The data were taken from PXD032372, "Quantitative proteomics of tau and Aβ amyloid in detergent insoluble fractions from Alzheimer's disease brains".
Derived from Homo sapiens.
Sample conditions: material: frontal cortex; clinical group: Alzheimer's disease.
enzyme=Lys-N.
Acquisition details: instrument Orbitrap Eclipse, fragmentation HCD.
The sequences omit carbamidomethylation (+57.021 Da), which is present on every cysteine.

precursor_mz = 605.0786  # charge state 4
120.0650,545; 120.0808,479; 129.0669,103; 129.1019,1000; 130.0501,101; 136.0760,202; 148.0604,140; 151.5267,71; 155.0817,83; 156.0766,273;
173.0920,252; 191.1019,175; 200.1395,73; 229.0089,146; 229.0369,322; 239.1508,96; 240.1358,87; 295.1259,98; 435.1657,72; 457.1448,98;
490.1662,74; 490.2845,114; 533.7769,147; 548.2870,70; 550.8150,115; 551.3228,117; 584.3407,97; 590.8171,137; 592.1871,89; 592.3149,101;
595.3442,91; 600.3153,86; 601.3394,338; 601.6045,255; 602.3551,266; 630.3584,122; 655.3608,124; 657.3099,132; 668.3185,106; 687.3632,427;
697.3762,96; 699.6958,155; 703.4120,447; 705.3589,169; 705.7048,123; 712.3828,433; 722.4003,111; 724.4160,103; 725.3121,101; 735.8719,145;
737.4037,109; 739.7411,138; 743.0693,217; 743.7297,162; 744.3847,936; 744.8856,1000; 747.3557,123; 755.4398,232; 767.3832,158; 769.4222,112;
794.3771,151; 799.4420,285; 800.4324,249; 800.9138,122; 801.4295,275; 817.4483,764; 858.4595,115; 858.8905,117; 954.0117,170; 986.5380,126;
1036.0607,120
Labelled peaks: y(1) +T (120.0650); y(2) +A (191.1019); y(6) (602.3551); y(7) +T (703.4120); y(8) +N (817.4483); y(20)^3+ (697.3762); b(10)^2+ (550.8150); b(11)^2+ +T (601.3394); b(13)^2+ +GD (687.3632); b(14)^2+ +N (744.3847); b(15)^2+ +I (800.9138); b(21)^3+ (743.0693); y(2)-18 (173.0920); y(8)-18 (799.4420); y(8)-17 (800.4324); b(2)-18 (239.1508); b(2)-17 (240.1358); b(2)-18^2+ (120.0808); b(14)-17^2+ (735.8719); internal AG (129.0669); b(14)^2+ iso1 (744.8856)
Best hit: KQAGITVRM[Oxidation]VTGDNINTARAIAT
Confidence: 0.90
Could also be: -
Calculated monoisotopic mass: 2416.2856 Da; Precursor error: -0.1 ppm; Matched intensity: 48%; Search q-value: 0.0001; Source protein: Plasma membrane calcium-transporting ATPase 4 (ATP2B4, P23634); Organism: Homo sapiens; Measured neutral mass: 2416.285 Da